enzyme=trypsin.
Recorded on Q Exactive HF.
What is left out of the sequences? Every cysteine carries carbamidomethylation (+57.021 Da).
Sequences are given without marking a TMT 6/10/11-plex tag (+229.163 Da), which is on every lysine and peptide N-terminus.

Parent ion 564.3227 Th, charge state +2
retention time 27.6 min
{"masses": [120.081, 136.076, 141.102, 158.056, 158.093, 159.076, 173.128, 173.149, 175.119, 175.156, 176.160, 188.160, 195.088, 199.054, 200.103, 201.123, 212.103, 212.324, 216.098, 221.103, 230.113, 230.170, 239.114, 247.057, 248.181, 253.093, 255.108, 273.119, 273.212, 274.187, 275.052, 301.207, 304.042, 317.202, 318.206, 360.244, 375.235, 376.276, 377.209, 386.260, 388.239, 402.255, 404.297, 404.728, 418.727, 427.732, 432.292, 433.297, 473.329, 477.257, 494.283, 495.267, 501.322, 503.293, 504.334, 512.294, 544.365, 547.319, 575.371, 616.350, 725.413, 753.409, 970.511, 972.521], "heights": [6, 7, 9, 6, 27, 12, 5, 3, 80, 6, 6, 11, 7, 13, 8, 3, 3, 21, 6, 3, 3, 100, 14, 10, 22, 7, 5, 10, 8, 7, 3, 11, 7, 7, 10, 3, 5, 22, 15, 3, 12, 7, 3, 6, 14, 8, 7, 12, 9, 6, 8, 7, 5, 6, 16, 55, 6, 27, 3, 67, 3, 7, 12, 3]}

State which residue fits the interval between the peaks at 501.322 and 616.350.
A difference of 115.028 is observed; it matches aspartate (D), residue mass 115.027.

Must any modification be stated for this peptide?
None to report.

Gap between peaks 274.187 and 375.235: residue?
gap=101.048; residue=threonine (T); residue mass=101.048

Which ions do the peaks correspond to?
y1-NH3 at 158.093 | internal SL-CO at 173.128 | y1 at 175.119 | internal SL at 201.123 | internal HT-H2O at 221.103 | tag ion at 230.170 | internal HT at 239.114 | internal DH at 253.093 | a1 at 273.212 | y2 at 274.187 | b1 at 301.207 | a2 at 360.244 | y3 at 375.235 | b5++ at 377.209 | b2 at 388.239 | b6-H2O++ at 418.727 | b6++ at 427.732 | a3 at 473.329 | y4-H2O at 494.283 | y4-NH3 at 495.267 | b3 at 501.322 | y4 at 512.294 | b4 at 616.350 | a5 at 725.413 | b5 at 753.409

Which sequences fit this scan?
ASLDHTVR
Assignment confidence: 99%

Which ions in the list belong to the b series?
b1, b2, b3, b4, b5 and b6.